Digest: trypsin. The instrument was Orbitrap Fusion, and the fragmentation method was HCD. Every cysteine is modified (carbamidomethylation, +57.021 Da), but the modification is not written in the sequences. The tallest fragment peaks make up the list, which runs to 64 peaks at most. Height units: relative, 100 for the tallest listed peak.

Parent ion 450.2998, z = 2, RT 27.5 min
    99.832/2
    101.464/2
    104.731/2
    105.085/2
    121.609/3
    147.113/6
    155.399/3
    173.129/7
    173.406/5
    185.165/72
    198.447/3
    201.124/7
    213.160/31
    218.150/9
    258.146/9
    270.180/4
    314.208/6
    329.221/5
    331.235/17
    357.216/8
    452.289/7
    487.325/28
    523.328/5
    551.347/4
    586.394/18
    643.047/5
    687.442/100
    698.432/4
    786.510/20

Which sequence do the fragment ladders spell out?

The precursor ion at m/z 450.2998 carries charge 2+, so its neutral mass is 898.585 Da.

The y series is read from the C-terminus and starts from water plus a proton (19.018):
y1 147.113: +128.095 = K
y2 218.150: +71.037 = A
y3 331.235: +113.085 = L/I
y ion 487.325: +156.090 = a gap consistent with R, or G + V
y ion 586.394: +99.069 = V
y ion 687.442: +101.048 = T
y ion 786.510: +99.068 = V
Subtract the last y ion from the whole peptide (MH+): 113.08 = L/I

b ions read from the N-terminal end; the starting point is a proton (1.007):
b2 213.160: +212.153 = a gap consistent with L/I + V
b3 314.208: +101.048 = T

These singly charged ions give only part of the sequence: LVTV<gap 156.090>LAK. I and L are not distinguished.

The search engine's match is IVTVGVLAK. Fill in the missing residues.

156.090 Da is GV, whose residues add up to 156.090.
The peptide's calculated mass is 898.585 Da.

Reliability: 0.99
Fragment matches:
m/z 147.11: y1
m/z 185.17: a2
m/z 201.12: y2-17
m/z 213.16: b2
m/z 218.15: y2
m/z 258.15: int TVG
m/z 270.18: int GVL
m/z 314.21: b3
m/z 331.24: y3
m/z 357.22: int VTVG
m/z 452.29: b5-18
m/z 487.33: y5
m/z 586.39: y6
m/z 687.44: y7
m/z 786.51: y8